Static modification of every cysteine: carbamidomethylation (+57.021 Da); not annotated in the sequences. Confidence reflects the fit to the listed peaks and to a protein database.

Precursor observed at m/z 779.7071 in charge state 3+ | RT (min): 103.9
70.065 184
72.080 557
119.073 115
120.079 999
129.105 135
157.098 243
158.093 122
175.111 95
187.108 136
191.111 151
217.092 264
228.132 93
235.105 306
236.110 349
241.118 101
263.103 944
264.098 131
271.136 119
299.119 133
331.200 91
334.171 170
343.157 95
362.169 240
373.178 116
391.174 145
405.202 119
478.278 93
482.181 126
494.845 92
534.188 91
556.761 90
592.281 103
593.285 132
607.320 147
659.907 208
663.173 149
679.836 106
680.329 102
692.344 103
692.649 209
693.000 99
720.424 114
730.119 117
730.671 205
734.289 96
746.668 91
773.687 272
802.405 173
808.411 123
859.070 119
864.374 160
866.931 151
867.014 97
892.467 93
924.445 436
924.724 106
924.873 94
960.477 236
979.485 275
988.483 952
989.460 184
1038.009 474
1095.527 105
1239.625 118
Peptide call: FDVGADEGVAHLFSGDLFEGVR
How sure: 0.90
Mods: none; Intensity explained: 55%; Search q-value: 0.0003; Protein match: Flavin-dependent dehydrogenase (ydiS, I3R859); Location: 209-230; Organism: Haloferax mediterranei; Precursor neutral mass: 2336.099 Da
Fragment ions:
- y5, 607.320
- y8, 892.467
- y9, 979.485
- y11, 1239.625
- y15 2+, 802.405
- y16 2+, 866.931
- y17 2+, 924.445
- y19 2+, 988.483
- y20 2+, 1038.009
- y20 3+, 692.344
- y21 2+, 1095.527
- b2, 263.103
- b3, 362.169
- b7, 734.289
- b13 2+, 679.836
- y1-NH3, 158.093
- y12-NH3 2+, 680.329
- a2, 235.105
- a3, 334.171
- int VG, 157.098
- int VGA, 228.132
- int DVGA, 343.157
- imm V, 72.080
- imm F, 120.079

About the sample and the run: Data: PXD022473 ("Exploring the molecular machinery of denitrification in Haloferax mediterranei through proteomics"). The sample is from Haloferax mediterranei ATCC 33500. Experimental condition: strain: R-4 (ATCC 33500); material: membrane fraction (detergent micelles); genotype: wild type; treatment: anaerobic with 50 mM nitrate (denitrifying); time: 6 days anaerobic incubation; medium: 20% salt water with 0.5% yeast extract; extract: Triton X-100 solubilised membrane proteins; method: reversed-phase peptide LC, positive ESI QTOF, Auto MS/MS. Cleaved with trypsin. Dissociation method: CID.